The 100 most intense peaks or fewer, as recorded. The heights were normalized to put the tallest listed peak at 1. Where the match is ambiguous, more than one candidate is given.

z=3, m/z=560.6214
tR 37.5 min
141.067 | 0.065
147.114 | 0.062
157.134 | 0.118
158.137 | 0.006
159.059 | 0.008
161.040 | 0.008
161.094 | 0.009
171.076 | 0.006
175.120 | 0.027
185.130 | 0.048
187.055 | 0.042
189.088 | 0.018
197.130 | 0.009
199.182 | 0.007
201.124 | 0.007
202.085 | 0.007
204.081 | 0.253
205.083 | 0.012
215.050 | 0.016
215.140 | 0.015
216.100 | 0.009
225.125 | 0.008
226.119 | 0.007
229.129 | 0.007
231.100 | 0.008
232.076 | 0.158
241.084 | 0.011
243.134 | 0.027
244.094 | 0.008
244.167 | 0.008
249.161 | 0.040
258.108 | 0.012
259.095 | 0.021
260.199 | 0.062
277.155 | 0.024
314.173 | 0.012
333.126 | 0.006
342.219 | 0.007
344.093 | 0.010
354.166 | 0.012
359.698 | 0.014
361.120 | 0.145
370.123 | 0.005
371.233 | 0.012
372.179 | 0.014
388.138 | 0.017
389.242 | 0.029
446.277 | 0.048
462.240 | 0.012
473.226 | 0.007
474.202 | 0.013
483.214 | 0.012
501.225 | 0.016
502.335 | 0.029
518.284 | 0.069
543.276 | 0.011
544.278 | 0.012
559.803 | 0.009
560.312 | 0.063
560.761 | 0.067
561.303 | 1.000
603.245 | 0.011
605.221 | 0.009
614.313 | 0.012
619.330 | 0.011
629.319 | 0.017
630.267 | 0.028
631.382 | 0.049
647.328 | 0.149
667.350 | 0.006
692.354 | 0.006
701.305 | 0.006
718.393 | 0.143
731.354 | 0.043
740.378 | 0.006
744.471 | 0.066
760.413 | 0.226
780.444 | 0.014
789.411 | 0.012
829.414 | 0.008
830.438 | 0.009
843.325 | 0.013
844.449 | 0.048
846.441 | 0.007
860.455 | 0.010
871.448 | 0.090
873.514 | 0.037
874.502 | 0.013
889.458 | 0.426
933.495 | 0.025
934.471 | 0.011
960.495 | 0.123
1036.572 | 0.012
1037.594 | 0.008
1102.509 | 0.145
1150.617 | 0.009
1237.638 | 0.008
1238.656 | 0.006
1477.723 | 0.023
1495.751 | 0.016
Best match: ALEESNYELEGK(cam)IK, medium
Peak annotations:
147.114: y1
260.199: y2
502.335: y4
631.382: y5
744.471: y6
873.514: y7
1036.572: y8
1150.617: y9
1237.638: y10
619.330: y10²⁺
1495.751: y12
185.130: b2
314.173: b3
1477.723: y12-H2O
157.134: a2
158.137: a2 M+1

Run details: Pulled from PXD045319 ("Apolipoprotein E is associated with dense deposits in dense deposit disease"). Species of origin: Homo sapiens. enzyme=trypsin.